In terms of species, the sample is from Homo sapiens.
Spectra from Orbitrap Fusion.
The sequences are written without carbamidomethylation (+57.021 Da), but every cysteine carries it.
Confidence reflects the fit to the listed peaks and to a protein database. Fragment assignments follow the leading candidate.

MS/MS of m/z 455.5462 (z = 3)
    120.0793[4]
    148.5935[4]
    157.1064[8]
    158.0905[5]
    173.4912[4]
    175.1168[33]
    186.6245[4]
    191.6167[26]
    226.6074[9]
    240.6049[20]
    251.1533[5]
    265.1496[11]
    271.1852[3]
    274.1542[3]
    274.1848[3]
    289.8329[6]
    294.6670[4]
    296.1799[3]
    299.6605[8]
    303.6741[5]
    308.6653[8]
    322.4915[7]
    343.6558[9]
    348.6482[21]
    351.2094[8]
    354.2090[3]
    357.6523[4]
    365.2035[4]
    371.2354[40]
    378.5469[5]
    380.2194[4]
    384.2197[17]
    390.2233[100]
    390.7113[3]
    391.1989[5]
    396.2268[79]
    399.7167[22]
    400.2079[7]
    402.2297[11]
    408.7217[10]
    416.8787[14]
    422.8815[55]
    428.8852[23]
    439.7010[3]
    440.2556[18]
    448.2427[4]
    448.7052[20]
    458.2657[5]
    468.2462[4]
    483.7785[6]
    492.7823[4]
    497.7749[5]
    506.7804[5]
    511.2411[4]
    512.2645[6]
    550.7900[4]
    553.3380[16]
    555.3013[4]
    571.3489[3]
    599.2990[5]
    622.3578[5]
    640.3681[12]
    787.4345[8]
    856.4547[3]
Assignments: 175.1168: y1 | 274.1848: y2 | 371.2354: y3 | 157.1064: b2^2 | 240.6049: b3^2 | 357.6523: b5^2 | 158.0905: y1-NH3 | 354.2090: y3-NH3 | 440.2556: y4-H3PO4 | 553.3380: y5-H3PO4 | 640.3681: y6-H3PO4 | 787.4345: y7-H3PO4 | 296.1799: b2-NH3 | 148.5935: b2-NH3^2 | 191.6167: b3-H3PO4^2 | 265.1496: b4-H3PO4^2 | 308.6653: b5-H3PO4^2 | 348.6482: b5-H2O^2 | 365.2035: b6-H3PO4^2 | 448.7052: b7-H3PO4^2 | 422.8815: p-H3PO4^3 | 120.0793: imm F
Candidate sequences:
1. RRS(ph)FSIS(ph)PVR, probability 95%
Modifications: phosphorylation on S3 and phosphorylation on S7
Elemental formula: C52H91N19O20P2
Explained intensity: 42%
Protein's organism: Homo sapiens
Observed mass: 1363.617 Da
Order taken from the database: F4-S5, I6-S7